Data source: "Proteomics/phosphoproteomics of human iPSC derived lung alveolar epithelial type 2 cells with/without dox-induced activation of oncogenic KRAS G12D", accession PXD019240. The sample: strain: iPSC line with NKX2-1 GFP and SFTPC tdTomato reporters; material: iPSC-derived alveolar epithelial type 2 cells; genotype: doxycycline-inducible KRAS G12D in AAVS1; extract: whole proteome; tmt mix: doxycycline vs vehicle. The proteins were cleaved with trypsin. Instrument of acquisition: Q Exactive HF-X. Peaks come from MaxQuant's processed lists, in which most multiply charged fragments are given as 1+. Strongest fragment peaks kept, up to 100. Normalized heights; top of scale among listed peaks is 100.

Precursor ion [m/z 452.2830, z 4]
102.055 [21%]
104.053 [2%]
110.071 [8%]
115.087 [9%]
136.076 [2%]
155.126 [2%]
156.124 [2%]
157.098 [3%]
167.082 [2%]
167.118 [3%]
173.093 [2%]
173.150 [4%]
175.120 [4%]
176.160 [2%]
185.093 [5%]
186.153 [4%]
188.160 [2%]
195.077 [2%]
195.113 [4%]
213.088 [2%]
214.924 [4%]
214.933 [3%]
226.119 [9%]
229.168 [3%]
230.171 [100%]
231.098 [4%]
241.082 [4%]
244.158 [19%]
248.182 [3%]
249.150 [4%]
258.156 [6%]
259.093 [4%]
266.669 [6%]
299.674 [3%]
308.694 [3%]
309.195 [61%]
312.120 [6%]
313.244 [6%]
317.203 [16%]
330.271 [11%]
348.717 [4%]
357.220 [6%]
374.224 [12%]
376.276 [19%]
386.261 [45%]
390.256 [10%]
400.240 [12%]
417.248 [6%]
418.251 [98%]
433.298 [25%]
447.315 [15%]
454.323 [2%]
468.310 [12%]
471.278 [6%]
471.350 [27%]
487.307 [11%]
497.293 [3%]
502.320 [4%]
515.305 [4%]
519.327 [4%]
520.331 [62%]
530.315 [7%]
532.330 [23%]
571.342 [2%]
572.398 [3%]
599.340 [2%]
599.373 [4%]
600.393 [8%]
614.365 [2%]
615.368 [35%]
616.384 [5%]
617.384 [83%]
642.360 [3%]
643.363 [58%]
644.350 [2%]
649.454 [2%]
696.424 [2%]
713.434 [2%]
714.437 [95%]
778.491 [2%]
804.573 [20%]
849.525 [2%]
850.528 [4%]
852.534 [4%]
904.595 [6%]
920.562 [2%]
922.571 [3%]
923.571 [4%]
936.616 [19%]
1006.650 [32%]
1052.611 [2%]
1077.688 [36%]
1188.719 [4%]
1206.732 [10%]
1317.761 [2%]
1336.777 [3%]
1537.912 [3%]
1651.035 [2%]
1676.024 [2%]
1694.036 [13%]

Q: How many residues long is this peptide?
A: The peptide has 10 residues.

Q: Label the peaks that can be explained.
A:
102.055 → imm E
104.053 → imm M
230.171 → tag ion
376.276 → y1
447.315 → y2
454.323 → b2-NH3
468.310 → y4^2
471.350 → b2
572.398 → a3
600.393 → b3
804.573 → y3
1006.650 → y5
1077.688 → y6
1188.719 → y7-H2O
1206.732 → y7
1317.761 → y8-H2O

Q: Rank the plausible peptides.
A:
* LK[+229.1629]EEAAMK[+229.1629]AK[+229.1629]: secure, 99%

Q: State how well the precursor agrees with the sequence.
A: Calculated m/z 452.2836 implies an error of -1.3 ppm.

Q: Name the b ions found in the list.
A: b2 and b3.

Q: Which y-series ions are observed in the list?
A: y1, y2, y3, y4, y5, y6 and y7.